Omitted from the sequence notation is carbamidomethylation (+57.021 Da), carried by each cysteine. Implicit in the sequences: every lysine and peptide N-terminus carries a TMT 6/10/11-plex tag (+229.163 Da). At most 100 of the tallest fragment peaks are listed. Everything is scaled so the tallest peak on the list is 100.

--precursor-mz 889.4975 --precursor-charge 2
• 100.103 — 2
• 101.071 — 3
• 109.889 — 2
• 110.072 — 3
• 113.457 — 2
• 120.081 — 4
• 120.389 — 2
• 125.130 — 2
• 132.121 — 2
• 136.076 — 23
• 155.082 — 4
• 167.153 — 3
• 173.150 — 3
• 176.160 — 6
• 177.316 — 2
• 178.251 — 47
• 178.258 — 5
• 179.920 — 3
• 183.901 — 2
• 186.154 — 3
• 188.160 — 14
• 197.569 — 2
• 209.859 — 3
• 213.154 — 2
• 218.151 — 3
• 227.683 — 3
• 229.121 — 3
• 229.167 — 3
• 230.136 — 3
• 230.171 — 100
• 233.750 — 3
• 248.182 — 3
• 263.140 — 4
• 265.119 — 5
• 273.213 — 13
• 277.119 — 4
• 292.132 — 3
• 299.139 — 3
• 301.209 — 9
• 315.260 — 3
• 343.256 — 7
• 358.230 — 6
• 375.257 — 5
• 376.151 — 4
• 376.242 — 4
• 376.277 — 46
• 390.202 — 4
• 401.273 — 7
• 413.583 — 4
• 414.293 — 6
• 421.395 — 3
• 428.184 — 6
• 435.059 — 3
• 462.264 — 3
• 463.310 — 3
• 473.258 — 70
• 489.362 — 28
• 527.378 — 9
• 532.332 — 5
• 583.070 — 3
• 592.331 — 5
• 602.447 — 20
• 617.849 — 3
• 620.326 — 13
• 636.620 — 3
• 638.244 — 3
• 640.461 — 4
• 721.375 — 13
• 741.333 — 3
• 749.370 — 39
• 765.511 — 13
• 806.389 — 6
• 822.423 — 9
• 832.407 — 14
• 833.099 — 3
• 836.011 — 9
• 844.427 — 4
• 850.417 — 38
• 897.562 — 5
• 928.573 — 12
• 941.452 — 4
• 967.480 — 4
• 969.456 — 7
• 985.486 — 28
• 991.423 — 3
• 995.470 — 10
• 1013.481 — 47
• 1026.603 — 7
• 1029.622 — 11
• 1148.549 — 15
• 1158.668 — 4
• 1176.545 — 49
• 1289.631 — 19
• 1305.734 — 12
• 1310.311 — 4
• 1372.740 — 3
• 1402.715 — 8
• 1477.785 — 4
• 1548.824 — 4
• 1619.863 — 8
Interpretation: AGDFETYYILK
Posterior probability: 0.99
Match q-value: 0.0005 | Species: Desulfitobacterium hafniense | Measured neutral mass: 1776.980 Da | Termini: one end was not made by the enzyme | Order taken from the database: none
Fragment ions: 376.277 y1, 489.362 y2, 602.447 y3, 765.511 y4, 928.573 y5, 1029.622 y6, 1158.668 y7, 1305.734 y8, 1477.785 y10, 301.209 b1, 358.230 b2, 473.258 b3, 620.326 b4, 749.370 b5, 850.417 b6, 1013.481 b7, 1176.545 b8, 1289.631 b9, 1402.715 b10, 832.407 b6-H2O, 995.470 b7-H2O, 273.213 a1, 592.331 a4, 721.375 a5, 822.423 a6, 985.486 a7, 1148.549 a8, 265.119 internal-TY, 277.119 internal-FE, 428.184 internal-TYY, 120.081 imm. F, 136.076 imm. Y, 230.171 whole tag

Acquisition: Source species: Desulfitobacterium hafniense DCB-2. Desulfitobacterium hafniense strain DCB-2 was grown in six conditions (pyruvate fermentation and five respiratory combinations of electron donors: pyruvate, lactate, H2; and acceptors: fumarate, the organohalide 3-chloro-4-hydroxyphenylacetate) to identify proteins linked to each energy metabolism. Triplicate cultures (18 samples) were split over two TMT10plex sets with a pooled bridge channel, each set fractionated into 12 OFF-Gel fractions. Experimental condition: strain: DCB-2; material: cells; extract: OFF-Gel peptide fraction; fraction: 02. Peptides were generated by digestion with trypsin. Spectra were acquired by HCD fragmentation; the instrument was Orbitrap Fusion Lumos.